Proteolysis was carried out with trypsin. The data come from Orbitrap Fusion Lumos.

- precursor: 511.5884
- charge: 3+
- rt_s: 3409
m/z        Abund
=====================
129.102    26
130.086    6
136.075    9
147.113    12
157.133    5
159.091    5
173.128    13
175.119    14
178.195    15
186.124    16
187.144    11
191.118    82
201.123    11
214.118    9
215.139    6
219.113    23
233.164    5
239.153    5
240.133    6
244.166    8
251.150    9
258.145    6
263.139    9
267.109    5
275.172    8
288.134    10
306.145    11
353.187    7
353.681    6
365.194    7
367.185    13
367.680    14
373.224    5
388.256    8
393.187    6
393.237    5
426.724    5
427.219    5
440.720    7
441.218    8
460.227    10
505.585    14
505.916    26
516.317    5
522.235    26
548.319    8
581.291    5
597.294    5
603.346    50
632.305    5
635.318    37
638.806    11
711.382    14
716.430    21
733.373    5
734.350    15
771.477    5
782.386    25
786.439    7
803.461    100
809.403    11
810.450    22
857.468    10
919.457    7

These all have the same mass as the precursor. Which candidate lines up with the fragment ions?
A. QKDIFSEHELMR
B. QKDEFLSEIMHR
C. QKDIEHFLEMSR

The peptide is QKDIEHFLEMSR (C). How many b and y ions match? 3 for A, 3 for B and 9 for C.

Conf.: secure
Annotation: y(1) at 175.119, y(3) at 393.187, y(4) at 522.235, y(5) at 635.318, y(6) at 782.386, y(7) at 919.457, y(7)^2 at 460.227, y(9)^2 at 581.291, y(10)^2 at 638.806, b(2)-H2O at 239.153, b(2)-NH3 at 240.133, b(5)-NH3 at 597.294, b(6)-H2O at 733.373, b(6)-NH3 at 734.350, b(6)-H2O^2 at 367.185, b(6)-NH3^2 at 367.680, b(7)-H2O^2 at 440.720, b(7)-NH3^2 at 441.218, p-H2O^3 at 505.585, p-NH3^3 at 505.916
Likely interfering peptide: AFSISQLQK, charge 2, m/z 511.29; its peaks: y(1) at 147.113, b(2) at 219.113, y(2) at 275.172, b(3) at 306.145, y(3) at 388.256, y(4) at 516.317, y(5) at 603.346, y(6) at 716.430, y(7) at 803.461